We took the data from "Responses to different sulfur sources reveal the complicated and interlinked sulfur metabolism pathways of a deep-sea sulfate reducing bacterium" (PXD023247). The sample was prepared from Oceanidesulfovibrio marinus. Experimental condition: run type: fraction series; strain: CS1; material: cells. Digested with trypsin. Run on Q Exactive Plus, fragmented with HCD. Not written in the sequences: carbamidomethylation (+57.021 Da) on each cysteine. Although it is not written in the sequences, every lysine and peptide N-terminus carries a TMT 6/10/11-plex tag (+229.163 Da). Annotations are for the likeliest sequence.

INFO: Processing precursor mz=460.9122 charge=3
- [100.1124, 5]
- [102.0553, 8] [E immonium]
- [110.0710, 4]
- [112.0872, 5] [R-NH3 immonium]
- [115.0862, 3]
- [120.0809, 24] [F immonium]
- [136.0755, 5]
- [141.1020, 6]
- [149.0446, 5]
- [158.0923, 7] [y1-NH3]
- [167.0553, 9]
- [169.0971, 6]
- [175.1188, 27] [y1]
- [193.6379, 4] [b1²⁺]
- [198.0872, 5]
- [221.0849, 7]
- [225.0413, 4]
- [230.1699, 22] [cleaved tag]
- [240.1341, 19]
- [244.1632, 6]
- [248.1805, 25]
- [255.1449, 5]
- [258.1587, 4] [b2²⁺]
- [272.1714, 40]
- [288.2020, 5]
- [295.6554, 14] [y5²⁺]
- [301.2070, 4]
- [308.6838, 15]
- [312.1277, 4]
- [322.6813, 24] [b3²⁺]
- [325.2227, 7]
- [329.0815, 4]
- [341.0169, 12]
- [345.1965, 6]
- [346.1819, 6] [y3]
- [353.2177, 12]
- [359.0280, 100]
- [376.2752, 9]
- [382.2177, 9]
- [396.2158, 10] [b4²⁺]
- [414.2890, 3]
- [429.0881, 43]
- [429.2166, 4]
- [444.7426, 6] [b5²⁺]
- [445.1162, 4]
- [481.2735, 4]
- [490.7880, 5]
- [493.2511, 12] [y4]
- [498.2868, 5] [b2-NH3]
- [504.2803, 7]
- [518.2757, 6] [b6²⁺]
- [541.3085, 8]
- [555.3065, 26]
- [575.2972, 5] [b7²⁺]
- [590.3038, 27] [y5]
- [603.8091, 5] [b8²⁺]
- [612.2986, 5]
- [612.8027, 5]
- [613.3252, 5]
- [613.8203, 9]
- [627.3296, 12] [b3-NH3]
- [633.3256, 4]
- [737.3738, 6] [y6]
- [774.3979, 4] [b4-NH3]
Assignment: REEFPFNGR
P(correct): 0.99
Other contenders: -
PTMs: only the fixed ones
Formula: C59[13C]4H94N17[15N]O17
Intensity explained: 34%
Cleavages seen: 8 of 8
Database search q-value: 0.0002
Observed mass: 1379.715 Da